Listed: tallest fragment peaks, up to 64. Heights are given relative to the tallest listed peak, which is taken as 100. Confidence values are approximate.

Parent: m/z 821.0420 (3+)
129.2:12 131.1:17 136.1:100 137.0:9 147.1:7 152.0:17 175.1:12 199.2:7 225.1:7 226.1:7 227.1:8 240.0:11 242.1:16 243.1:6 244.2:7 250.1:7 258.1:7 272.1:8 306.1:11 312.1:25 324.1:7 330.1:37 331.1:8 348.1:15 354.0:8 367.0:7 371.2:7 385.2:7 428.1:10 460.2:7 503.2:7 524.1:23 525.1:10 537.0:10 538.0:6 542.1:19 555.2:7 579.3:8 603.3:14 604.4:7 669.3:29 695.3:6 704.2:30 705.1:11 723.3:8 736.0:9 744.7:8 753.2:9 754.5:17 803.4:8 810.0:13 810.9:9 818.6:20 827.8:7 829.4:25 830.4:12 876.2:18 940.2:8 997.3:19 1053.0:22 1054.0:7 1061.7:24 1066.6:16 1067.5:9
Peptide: LQENQDQTPSRPAS[Phospho]PESNLNR (prob. 95%)
Modified residues: phosphorylation on S14
Elemental formula: C96H158N33O41P
Intensity explained: 33%
Bond coverage: 8 of 20
Organism: Mus musculus
Ions assigned: 704.2: y(12)²⁺ | 829.4: y(7) | 1061.7: y(19)-H3PO4²⁺ | 818.6: y(15)-H3PO4²⁺ | 997.3: y(18)-H3PO4²⁺ | 876.2: y(16)-H3PO4²⁺ | 754.5: y(14)-H3PO4²⁺ | 1066.6: y(10)-H3PO4 | 242.1: b(2) | 603.3: y(5) | 175.1: y(1) | 830.4: y(7) 13C | 753.2: y(13)²⁺ | 272.1: y(2)-NH3 | 803.4: y(14)²⁺ | 940.2: y(17)-H3PO4²⁺ | 371.2: b(3) | 385.2: y(3)-NH3 | 604.4: y(5) 13C | 225.1: b(2)-NH3 | 695.3: y(12)-H2O²⁺

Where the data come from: Taxon: Mus musculus. The measurements were made on Orbitrap Fusion Lumos. Fragments were measured at unit resolution, so match them within 0.5 m/z.